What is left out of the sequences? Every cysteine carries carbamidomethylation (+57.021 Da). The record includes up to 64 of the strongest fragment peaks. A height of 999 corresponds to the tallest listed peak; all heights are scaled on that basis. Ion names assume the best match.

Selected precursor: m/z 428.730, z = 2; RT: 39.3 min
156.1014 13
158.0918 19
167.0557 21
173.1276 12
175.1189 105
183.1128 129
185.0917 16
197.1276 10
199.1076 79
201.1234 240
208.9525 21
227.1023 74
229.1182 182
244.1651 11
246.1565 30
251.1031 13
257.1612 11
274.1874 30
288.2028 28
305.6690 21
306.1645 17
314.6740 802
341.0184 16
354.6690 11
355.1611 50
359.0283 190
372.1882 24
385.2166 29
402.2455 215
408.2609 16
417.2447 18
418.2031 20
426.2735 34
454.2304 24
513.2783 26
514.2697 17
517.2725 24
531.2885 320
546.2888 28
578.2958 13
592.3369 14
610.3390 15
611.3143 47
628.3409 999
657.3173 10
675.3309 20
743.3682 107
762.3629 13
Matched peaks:
628.3409: y5
314.6740: y5++
531.2885: y4
201.1234: a2
402.2455: y3
229.1182: b2
743.3682: y6
175.1189: y1
199.1076: internal-PE-CO
227.1023: internal-PE
355.1611: internal-PEQ
611.3143: y5-NH3
274.1874: y2
385.2166: y3-NH3
513.2783: y4-H2O
454.2304: internal-PEQV
372.1882: y6++
305.6690: y5-H2O++
158.0918: y1-NH3
306.1645: y5-NH3++
257.1612: y2-NH3
Ranking:
1. IDPEQVR - 99%
PTMs: none
Formula: C36H61N11O13
Calculated mass: 855.4450 Da
Explained intensity: 82%
Bond coverage: 6 of 6
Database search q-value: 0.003
Measured neutral mass: 855.445 Da
Residues whose order the peaks leave open: none

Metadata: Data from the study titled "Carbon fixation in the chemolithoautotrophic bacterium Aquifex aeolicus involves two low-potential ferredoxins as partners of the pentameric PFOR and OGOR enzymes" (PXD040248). The sample was sourced from Aquifex aeolicus. Sample details: strain: VF5; material: cells; medium: SME mineral medium with thiosulfate under H2/CO2; time: late exponential phase; extract: total protein extract (5% SDS), S-Trap digestion. Digested with trypsin. Instrument: Q Exactive, HCD.